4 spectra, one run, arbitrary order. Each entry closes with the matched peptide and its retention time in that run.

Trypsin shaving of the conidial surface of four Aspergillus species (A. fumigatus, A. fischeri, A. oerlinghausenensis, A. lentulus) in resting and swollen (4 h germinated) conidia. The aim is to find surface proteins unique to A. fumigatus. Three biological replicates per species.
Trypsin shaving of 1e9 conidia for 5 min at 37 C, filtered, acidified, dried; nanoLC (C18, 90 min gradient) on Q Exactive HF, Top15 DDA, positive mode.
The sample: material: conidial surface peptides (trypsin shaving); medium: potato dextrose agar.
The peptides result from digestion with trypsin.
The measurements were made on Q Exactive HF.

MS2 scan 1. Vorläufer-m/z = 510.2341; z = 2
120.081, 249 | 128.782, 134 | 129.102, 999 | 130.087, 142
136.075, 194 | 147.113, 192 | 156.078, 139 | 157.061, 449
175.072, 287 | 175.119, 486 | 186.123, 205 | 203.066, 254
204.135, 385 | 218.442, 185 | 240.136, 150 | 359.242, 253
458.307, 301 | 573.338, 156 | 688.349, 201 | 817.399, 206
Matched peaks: y1 +R at 175.119, y3 +IA at 359.242, y4 +V at 458.307, y5 +D at 573.338, y6 +D at 688.349, y7 +E at 817.399, b2 +SD at 203.066, a2 at 175.072
Proposed peptides:
  SDEDDVIAR (confidence 0.99)
tR = 25.9 min

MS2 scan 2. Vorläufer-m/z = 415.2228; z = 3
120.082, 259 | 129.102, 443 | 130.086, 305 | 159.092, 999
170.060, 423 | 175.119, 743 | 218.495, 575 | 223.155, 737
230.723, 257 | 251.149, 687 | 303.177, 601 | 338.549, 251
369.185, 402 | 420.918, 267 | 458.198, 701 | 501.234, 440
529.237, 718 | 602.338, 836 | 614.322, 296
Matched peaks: y1 +R at 175.119, y2 +Q at 303.177, y4 +WI at 602.338, b4 at 458.198, b5 +A at 529.237, immonium W at 159.092
Proposed peptides:
  GRDEALWIQR (confidence 0.99)
tR = 45.2 min

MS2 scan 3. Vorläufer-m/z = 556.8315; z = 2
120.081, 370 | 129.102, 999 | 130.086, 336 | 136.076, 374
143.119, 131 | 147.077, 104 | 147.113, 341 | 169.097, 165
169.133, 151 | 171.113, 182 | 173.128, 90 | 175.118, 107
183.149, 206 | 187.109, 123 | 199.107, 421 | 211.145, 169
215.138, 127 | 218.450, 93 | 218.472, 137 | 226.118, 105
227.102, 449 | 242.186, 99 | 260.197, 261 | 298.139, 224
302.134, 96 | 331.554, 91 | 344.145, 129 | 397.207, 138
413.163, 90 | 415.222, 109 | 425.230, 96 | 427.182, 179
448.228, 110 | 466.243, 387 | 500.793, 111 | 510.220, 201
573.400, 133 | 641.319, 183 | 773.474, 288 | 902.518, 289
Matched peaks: y1 +K at 147.113, y2 +L at 260.197, y5 +TLV at 573.400, y7 +AE at 773.474, y8 +E at 902.518, b2 +LP at 211.145, b6 at 641.319, y1-H2O at 129.102, y1-NH3 at 130.086, y2-H2O at 242.186, a2 at 183.149, internal PEA at 298.139, internal AET at 302.134, internal AETL at 415.222, internal PEAE at 427.182
Proposed peptides:
  LPEAETLVLK (confidence 0.99)
tR = 48.2 min

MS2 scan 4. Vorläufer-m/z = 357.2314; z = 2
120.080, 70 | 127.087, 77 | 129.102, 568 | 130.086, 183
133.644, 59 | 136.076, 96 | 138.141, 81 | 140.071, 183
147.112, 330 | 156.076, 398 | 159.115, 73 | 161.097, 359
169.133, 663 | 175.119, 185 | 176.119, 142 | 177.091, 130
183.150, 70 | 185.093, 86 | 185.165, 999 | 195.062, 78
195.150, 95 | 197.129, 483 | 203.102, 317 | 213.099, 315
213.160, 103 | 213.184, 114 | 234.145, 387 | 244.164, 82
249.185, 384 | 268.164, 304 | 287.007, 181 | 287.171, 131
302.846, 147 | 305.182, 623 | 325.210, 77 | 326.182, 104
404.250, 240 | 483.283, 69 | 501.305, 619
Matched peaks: y1 +K at 147.112, y2 +S at 234.145, y3 +A at 305.182, y4 +V at 404.250, y5 +P at 501.305, b2 +VI at 213.160, y1-H2O at 129.102, y1-NH3 at 130.086, y3-H2O at 287.171, b2-H2O at 195.150, a2 at 185.165, internal PVA at 268.164
Proposed peptides:
  VIPVASK (confidence 0.99)
tR = 24.9 min